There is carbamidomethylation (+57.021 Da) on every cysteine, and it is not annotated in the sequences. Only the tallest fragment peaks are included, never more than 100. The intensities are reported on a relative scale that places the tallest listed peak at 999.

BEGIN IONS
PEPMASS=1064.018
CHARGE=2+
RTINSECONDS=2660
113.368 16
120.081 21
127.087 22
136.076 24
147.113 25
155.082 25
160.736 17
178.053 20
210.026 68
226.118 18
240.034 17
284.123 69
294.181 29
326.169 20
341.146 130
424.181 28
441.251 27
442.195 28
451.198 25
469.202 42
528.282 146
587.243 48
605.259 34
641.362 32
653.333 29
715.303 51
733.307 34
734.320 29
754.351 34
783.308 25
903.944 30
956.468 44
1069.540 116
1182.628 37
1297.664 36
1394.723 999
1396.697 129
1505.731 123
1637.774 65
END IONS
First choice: YTGPADQPDIIDEAISFFK - firm
Modified residues: none; Formula: C98H143N21O32; Monoisotopic mass: 2126.0208 Da; Explained intensity: 80%; Backbone bonds with an ion: 12 of 18; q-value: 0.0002; Source protein: Actin-related protein 2/3 complex subunit 3 (ACA1_149260, L8HDC1); Location: 20-38; Precursor neutral mass: 2126.021 Da
Marked peaks:
120.081,F immonium
127.087,int GP-CO
136.076,Y immonium
147.113,y1+
155.082,int GP
226.118,int QP
284.123,int PAD
294.181,y2+
326.169,int PDI
341.146,int DQP
441.251,y3+
528.282,y4+
587.243,b6-H2O+
605.259,b6+
641.362,y5+
715.303,b7-H2O+
733.307,b7+
956.468,y8+
1069.540,y9+
1182.628,y10+
1297.664,y11+
1394.723,y12+
1505.731,y13-NH3+
1637.774,y14+

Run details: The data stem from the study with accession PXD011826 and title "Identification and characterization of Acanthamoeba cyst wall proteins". Species of origin: Acanthamoeba castellanii str. Neff. The sample: strain: Neff; material: purified mature cyst walls. Proteins were proteolysed with trypsin.